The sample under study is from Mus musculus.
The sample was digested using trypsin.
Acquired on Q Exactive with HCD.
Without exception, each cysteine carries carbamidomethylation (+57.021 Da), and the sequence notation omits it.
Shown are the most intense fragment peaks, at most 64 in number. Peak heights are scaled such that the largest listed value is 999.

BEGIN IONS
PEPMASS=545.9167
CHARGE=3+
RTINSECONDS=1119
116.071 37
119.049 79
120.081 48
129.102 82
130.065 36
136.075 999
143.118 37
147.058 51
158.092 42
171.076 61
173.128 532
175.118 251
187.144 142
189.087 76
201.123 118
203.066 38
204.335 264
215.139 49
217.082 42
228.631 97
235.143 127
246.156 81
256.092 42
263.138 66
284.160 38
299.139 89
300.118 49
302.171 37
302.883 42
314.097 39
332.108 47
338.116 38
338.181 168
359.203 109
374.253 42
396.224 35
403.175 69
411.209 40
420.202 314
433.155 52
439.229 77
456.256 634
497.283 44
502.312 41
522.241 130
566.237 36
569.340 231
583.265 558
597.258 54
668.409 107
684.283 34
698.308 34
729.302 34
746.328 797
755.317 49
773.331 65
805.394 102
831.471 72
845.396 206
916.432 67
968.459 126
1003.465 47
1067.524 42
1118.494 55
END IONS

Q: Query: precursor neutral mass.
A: 1634.728 Da, which is the difference m/z − 1.00728 multiplied by 3.

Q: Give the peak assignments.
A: y1 +R 175.118, y4 +FCT 583.265, y5 +Y 746.328, y6 +V 845.396, y7 +A 916.432, y8 +S 1003.465, y9 +D 1118.494, b2 +SL 201.123, b3 +T 302.171, y1-NH3 158.092, y4-NH3 566.237, y5-NH3 729.302, b3-H2O 284.160, b8-H2O 773.331, a2 173.128, int. TS-H2O 171.076, int. LT-CO 187.144, int. TS 189.087, int. DS 203.066, int. LT 215.139, int. SE 217.082, int. VY-CO 235.143, int. VY 263.138, int. SED-H2O 314.097, int. SED 332.108, int. TSED 433.155, F immonium 120.081, Y immonium 136.075

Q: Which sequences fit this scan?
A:
  SLTSEDSAVYFCTR | 99%

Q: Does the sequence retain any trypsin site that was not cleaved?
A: None present.

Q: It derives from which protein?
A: CC49 Fab (A0N1R6), residues 104 to 117; the same sequence is also encoded elsewhere (other genes: 3).

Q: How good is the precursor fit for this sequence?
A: m/z (calc) = 545.9155; error = +2.2 ppm.

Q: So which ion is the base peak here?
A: The ion observed at m/z 136.075 is Y immonium. It represents the immonium ion of tyrosine.